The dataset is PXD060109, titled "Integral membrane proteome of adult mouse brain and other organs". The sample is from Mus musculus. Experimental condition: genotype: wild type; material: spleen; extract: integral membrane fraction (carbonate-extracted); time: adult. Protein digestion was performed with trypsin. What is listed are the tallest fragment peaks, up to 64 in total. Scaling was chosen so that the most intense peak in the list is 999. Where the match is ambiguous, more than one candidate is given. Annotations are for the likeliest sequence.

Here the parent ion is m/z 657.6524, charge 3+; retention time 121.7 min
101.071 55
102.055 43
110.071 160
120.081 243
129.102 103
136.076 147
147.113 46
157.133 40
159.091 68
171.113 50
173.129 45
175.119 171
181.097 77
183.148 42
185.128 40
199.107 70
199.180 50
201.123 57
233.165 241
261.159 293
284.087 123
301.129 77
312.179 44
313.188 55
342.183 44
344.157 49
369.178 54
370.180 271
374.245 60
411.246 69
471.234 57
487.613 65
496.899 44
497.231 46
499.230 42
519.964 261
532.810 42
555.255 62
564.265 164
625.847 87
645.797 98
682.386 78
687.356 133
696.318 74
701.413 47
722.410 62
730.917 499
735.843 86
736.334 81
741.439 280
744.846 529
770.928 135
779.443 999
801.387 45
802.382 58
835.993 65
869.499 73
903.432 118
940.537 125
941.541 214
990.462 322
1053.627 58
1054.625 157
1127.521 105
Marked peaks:
- E immonium, 102.055
- H immonium, 110.071
- F immonium, 120.081
- Y immonium, 136.076
- y1, 175.119
- y2, 312.179
- a3, 342.183
- b3, 370.180
- y3, 411.246
- PTYH internal, 499.230
- y9-H2O(2+), 555.255
- y9(2+), 564.265
- y10(2+), 645.797
- y5, 687.356
- y11(2+), 696.318
- y12-H2O(2+), 735.843
- y12-NH3(2+), 736.334
- y12(2+), 744.846
- y13(2+), 801.387
- y6, 802.382
- y7, 903.432
- y8, 990.462
- y9, 1127.521
Plausible peptides:
1) C(+39.99)LLIPTYHSTDFEVHR - 0.70